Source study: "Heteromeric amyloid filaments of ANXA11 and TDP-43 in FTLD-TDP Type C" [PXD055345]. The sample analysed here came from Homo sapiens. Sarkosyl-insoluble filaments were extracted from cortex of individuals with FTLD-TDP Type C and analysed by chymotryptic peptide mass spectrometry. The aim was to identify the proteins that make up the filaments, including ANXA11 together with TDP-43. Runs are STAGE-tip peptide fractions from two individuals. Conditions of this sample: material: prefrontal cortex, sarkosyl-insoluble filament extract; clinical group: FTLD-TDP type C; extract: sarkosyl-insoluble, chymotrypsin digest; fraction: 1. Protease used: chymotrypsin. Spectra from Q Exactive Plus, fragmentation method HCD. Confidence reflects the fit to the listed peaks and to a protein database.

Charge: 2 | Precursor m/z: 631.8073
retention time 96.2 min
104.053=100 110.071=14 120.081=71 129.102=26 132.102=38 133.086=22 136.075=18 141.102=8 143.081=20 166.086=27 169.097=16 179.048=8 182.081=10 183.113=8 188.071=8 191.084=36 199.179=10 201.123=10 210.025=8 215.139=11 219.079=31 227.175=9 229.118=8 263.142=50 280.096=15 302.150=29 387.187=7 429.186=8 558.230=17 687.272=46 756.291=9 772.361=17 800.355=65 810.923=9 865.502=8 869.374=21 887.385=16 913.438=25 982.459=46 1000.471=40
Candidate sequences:
#1 GFSHEEILSML	moderate
#2 GFSHEEIISML	very weak
Peaks accounted for, assuming the first: 104.053 (M immonium), 120.081 (F immonium), 800.355 (b7), 263.142 (y2), 687.272 (b6), 982.459 (b9-H2O), 1000.471 (b9), 132.102 (y1), 191.084 (int. SM-CO), 219.079 (int. SM), 913.438 (b8), 558.230 (b5), 772.361 (a7), 110.071 (H immonium), 199.179 (int. IL-CO), 201.123 (int. LS), 227.175 (int. IL), 183.113 (int. LS-H2O), 429.186 (b4)